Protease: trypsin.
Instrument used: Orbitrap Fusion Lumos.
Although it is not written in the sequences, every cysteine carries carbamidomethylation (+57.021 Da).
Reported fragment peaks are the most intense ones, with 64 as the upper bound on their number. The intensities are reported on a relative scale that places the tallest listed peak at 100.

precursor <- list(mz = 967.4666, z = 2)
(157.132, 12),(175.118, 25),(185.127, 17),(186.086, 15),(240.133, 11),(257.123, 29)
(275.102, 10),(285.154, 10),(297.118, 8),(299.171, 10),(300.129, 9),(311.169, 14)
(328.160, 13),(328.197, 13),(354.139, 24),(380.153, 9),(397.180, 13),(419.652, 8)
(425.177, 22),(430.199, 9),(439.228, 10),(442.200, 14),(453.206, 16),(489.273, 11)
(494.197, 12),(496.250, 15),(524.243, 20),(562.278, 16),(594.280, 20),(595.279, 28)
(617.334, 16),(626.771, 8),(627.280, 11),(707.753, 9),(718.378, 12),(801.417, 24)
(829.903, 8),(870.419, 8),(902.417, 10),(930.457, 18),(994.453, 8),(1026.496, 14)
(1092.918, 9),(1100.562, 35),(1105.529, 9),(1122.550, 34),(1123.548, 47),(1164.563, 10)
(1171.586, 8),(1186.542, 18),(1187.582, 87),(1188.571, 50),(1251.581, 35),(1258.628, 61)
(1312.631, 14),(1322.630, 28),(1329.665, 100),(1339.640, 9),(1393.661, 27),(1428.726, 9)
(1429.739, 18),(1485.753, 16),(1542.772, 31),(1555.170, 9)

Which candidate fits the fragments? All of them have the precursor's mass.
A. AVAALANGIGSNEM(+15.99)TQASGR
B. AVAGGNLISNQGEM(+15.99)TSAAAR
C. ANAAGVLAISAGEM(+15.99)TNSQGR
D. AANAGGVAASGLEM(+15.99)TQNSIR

Candidate D.

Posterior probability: 0.99
Explained peaks: 1329.665 [y13-64]; 1258.628 [y12-64]; 1251.581 [y11]; 1100.562 [y10-64]; 1542.772 [y16-64]; 257.123 [b3]; 595.279 [b8-17]; 1322.630 [y12]; 1393.661 [y13]; 175.118 [y1]; 801.417 [y7-64]; 425.177 [b6-17]; 524.243 [b7-17]; 930.457 [y8-64]; 1485.753 [y15-64]; 617.334 [y5]; 186.086 [int AGG]; 442.200 [b6]; 328.160 [b4]; 718.378 [y6]; 489.273 [y4]; 299.171 [int GVAA]; 285.154 [int AGGV]; 1164.563 [y10]; 1428.726 [y14-64]; 300.129 [int NAGG]; 994.453 [y8]